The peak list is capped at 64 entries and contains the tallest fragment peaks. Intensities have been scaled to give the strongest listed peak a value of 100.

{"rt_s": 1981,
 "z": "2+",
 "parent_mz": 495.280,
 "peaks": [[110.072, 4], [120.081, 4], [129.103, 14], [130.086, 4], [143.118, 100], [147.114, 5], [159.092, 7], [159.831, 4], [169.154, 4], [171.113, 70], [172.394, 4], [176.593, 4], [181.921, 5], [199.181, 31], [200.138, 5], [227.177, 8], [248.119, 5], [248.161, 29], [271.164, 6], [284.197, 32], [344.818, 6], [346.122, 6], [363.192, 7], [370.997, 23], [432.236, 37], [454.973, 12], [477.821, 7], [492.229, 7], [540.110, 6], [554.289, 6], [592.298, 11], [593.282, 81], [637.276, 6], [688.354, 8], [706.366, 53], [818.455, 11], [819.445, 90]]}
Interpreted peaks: [(147.114, "y1 +K"), (248.161, "y2 +T"), (363.192, "y3 +D"), (492.229, "y4 +Q(deam)"), (593.282, "y5 +T"), (706.366, "y6 +L"), (819.445, "y7 +L"), (171.113, "b2 +AV"), (284.197, "b3 +L"), (129.103, "y1-H2O"), (130.086, "y1-NH3"), (688.354, "y6-H2O"), (143.118, "a2"), (199.181, "int(LL-CO)"), (227.177, "int(LL)")]
Interpretation: AVLLTQ(deam)DTK, 99%
Modifications: deamidation on Q6; Chemical formula: C43H76N10O16; Calculated mass: 988.5441 Da; Explained intensity: 75%; From protein: tRNA (guanine(6)-N(2))-methyltransferase THUMP3 (THUMPD3, Q9BV44); Location: 441-449; Organism: Homo sapiens; Measured neutral mass: 988.545 Da

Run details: Organism of origin: Homo sapiens. The enzyme used for digestion was trypsin. The spectra were recorded with HCD fragmentation.